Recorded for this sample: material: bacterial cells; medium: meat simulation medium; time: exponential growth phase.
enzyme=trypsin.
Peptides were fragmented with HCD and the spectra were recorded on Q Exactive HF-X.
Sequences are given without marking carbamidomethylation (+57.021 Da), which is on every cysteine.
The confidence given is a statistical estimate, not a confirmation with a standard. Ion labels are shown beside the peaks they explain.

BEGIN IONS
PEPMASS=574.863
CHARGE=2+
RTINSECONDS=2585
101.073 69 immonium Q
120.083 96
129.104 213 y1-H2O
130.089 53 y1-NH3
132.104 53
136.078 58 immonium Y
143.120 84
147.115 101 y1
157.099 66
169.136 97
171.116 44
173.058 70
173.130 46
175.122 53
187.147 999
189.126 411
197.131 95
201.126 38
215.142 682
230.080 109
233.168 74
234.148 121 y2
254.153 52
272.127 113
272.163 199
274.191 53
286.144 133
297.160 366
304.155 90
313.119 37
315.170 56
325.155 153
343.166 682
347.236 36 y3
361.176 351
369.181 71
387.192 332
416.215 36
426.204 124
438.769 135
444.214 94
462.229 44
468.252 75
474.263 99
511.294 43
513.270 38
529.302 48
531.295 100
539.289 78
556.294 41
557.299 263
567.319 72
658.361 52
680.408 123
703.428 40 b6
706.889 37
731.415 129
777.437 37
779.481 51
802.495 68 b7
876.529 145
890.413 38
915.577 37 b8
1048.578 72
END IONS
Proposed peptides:
- KGYQLIVISK 90%
Modifications: none
Theoretical neutral mass: 1147.6965 Da
Intensity explained: 9%
Bond coverage: 4 of 9
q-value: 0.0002
Source protein: tRNA(Ile)-lysidine synthase (tilS, A0AAW9JWH2)
Neutral mass: 1147.711 Da
Residues whose order the peaks leave open: K1-I6